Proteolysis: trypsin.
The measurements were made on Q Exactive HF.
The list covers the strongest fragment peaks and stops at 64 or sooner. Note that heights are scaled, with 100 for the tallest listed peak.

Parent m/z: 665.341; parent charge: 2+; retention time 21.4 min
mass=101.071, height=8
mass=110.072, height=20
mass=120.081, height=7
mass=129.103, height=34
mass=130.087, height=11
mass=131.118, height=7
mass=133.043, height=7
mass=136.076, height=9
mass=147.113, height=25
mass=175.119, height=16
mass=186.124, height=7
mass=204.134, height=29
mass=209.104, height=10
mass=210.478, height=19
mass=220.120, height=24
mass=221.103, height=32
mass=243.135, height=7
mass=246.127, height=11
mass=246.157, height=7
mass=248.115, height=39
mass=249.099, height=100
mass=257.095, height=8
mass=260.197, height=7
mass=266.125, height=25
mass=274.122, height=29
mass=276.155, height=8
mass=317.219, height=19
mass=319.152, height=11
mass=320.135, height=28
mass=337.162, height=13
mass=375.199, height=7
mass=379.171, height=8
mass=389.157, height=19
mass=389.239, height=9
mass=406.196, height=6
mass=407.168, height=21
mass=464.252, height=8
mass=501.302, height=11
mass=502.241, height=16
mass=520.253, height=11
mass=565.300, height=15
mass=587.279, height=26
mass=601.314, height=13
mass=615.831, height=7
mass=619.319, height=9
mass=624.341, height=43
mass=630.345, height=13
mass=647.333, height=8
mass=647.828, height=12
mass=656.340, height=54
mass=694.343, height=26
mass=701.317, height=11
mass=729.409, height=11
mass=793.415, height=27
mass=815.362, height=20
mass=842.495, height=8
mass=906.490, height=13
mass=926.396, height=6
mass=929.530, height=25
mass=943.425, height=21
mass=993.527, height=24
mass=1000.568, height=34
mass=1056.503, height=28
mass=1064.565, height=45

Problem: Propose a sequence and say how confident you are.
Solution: QHASLVETM[Oxidation]LGK [very high, 99%]

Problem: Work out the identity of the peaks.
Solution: 101.071 a1; 110.072 H immonium; 129.103 y1-H2O; 130.087 y1-NH3; 147.113 y1; 186.124 y2-H2O; 204.134 y2; 209.104 internal HA; 248.115 b2-H2O; 249.099 b2-NH3; 266.125 b2; 317.219 y3; 319.152 b3-H2O; 320.135 b3-NH3; 337.162 b3; 407.168 b4-NH3; 464.252 y4; 501.302 y5-CH4SO; 520.253 b5-NH3; 565.300 y5; 601.314 y11^2; 619.319 b6-NH3; 630.345 y6-CH4SO; 656.340 precursor-H2O^2; 694.343 y6; 729.409 y7-CH4SO; 793.415 y7; 842.495 y8-CH4SO; 906.490 y8; 929.530 y9-CH4SO; 993.527 y9; 1000.568 y10-CH4SO; 1064.565 y10

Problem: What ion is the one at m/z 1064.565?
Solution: m/z 1064.565 is due to y10, that is, the last 10 residues (ASLVETMLGK), charge 1+.

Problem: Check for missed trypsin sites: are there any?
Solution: Count: 0.

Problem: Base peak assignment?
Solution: m/z 249.099 is labelled b2-NH3, which refers to the first 2 residues (QH), charge 1+ after loss of ammonia.

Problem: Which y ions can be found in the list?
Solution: y1, y2, y3, y4, y5, y6, y7, y8, y9, y10 and y11.